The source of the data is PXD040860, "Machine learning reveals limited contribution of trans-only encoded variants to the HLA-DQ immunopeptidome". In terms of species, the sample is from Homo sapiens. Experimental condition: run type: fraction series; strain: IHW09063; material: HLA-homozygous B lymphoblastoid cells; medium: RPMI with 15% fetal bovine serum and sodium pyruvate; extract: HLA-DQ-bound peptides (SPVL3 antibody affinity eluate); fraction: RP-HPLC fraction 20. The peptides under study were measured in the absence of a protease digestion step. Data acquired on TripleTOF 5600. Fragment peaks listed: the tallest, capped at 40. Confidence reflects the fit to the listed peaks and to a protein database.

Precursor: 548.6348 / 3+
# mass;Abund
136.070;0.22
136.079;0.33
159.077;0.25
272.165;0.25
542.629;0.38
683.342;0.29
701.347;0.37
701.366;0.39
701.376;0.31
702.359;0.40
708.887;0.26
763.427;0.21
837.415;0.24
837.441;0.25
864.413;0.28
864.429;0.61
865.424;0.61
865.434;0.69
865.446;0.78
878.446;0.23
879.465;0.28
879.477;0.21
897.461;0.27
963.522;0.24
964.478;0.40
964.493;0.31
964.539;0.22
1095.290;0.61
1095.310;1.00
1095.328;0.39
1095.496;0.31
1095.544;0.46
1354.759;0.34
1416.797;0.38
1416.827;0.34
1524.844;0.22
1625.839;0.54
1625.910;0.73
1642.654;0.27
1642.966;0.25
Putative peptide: INQYHQLKDITLGT (fairly confident)
Modified residues: none
Precursor mass error: +8.9 ppm
Protein's organism: Homo sapiens
Neutral mass: 1642.883 Da
Residues the ladder does not order: I1-N2, Q3-L7, K8-T11, L12-G13
Identified fragments:
136.079	Y immonium
159.077	y2-H2O
272.165	y3-H2O
542.629	p-H2O^3+
708.887	y12^2+
879.465	b7-H2O
897.461	b7
1354.759	b11
1416.797	y12
1524.844	b13